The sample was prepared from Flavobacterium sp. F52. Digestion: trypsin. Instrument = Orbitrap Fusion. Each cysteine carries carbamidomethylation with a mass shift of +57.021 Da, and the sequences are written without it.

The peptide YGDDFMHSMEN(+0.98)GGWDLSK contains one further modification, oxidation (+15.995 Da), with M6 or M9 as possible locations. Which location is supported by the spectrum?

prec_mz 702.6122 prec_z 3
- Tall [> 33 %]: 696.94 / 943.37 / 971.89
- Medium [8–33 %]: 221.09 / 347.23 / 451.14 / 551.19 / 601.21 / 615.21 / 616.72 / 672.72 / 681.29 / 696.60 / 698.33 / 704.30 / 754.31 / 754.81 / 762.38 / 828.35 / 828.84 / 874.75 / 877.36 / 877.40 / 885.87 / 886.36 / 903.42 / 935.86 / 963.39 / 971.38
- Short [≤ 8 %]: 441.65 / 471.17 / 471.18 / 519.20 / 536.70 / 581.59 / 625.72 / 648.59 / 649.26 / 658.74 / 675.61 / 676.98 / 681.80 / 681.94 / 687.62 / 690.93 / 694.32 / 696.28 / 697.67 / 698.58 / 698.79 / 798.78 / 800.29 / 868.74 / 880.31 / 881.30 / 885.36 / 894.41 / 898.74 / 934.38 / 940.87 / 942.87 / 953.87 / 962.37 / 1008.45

b7++ at 441.65 and y12++ at 681.29: consistent with M6, not with M9. It is on M6, making the peptide YGDDFM(+15.99)HSMEN(+0.98)GGWDLSK.

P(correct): 90%
Other candidates: YGDDFMHSM(+15.99)EN(+0.98)GGWDLSK (prob. 10%)
Peak labels for the leading candidate:
* 221.09 = b2
* 347.23 = y3
* 441.65 = b7++
* 451.14 = b4
* 519.20 = internal-FM(+15.99)HS
* 615.21 = b10++
* 672.72 = b11++
* 681.29 = y12++
* 696.60 = precursor-H2O+++
* 696.94 = precursor-NH3+++
* 754.81 = y13++
* 762.38 = y7
* 828.35 = y14++
* 877.36 = y15-NH3++
* 877.40 = y8
* 880.31 = b15++
* 885.87 = y15++
* 934.38 = y16-H2O++
* 943.37 = y16++
* 963.39 = y17-NH3++
* 971.89 = y17++